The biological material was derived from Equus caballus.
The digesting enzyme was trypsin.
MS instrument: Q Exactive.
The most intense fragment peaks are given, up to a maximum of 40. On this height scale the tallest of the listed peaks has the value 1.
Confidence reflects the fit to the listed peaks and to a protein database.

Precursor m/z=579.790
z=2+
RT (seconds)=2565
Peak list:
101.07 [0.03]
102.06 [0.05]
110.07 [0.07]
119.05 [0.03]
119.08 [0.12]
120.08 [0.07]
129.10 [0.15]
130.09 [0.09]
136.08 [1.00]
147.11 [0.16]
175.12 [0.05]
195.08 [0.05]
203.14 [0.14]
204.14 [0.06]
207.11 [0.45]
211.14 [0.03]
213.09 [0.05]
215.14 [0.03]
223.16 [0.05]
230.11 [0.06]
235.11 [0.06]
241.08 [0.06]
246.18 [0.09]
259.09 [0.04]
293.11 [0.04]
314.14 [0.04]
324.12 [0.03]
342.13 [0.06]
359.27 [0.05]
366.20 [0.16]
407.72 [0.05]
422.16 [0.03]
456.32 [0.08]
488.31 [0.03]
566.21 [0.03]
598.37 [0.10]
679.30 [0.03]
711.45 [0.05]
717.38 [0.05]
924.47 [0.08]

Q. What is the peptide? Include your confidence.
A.
1) AYGSYEELVK, probability 99%

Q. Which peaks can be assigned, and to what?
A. 136.08 Y immonium; 207.11 a2; 147.11 y1; 129.10 y1-H2O; 130.09 y1-NH3; 246.18 y2; 924.47 y8; 241.08 int. EE-H2O; 235.11 b2; 102.06 E immonium; 359.27 y3; 259.09 int. EE; 293.11 int. YE; 488.31 y4; 422.16 int. YEE

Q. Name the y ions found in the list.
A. y1, y2, y3, y4 and y8.

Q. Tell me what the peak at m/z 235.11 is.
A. It is b2 at m/z 235.11: the first 2 residues (AY), charge 1+.

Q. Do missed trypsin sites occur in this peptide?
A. Zero missed sites.